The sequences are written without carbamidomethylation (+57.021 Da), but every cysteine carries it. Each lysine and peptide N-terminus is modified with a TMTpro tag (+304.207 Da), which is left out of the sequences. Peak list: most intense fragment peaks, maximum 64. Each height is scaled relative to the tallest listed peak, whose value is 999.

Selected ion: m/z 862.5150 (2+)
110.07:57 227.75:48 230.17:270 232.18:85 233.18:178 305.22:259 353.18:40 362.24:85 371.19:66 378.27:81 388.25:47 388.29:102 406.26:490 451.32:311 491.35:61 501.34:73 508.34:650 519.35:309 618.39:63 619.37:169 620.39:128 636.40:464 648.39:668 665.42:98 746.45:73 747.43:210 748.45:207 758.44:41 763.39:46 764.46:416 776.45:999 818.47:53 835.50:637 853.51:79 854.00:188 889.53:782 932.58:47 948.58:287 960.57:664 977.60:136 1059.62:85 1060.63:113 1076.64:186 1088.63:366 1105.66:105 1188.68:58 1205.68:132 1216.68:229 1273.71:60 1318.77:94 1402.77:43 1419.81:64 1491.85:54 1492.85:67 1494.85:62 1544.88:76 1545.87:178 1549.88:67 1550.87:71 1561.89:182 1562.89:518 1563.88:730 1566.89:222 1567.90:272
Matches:
1. TLEQLAQQGK (0.99)
Elemental formula: C63[13C]14H132N16[15N]4O23
Matched intensity: 71%
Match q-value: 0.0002
Species: Homo sapiens
Peak annotations: tag ion at 305.22, LEQ-H2O internal at 353.18, LEQ internal at 371.19, a_1 at 378.27, b_1 at 406.26, y_1 at 451.32, a_2 at 491.35, b_2-H2O at 501.34, y_2 at 508.34, b_2 at 519.35, y_3-H2O at 618.39, y_3-NH3 at 619.37, a_3 at 620.39, y_3 at 636.40, b_3 at 648.39, y_4-H2O at 746.45, y_4-NH3 at 747.43, a_4 at 748.45, b_4-H2O at 758.44, y_4 at 764.46, b_4 at 776.45, y_5-NH3 at 818.47, y_5 at 835.50, prec-H2O++ at 853.51, prec-NH3++ at 854.00, b_5 at 889.53, a_6 at 932.58, y_6 at 948.58, b_6 at 960.57, y_7-NH3 at 1059.62, a_7 at 1060.63, y_7 at 1076.64, b_7 at 1088.63, y_8 at 1205.68, b_8 at 1216.68, b_9 at 1273.71, y_9 at 1318.77

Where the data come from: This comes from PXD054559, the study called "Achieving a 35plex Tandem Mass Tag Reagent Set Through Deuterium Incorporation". Species: Homo sapiens. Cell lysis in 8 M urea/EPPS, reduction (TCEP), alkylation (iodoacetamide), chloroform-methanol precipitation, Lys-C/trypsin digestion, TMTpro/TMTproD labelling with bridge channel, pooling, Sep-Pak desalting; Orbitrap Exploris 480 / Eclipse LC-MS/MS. Sample conditions: material: cells. Protein cleavage by trypsin. How were the ions fragmented? By HCD.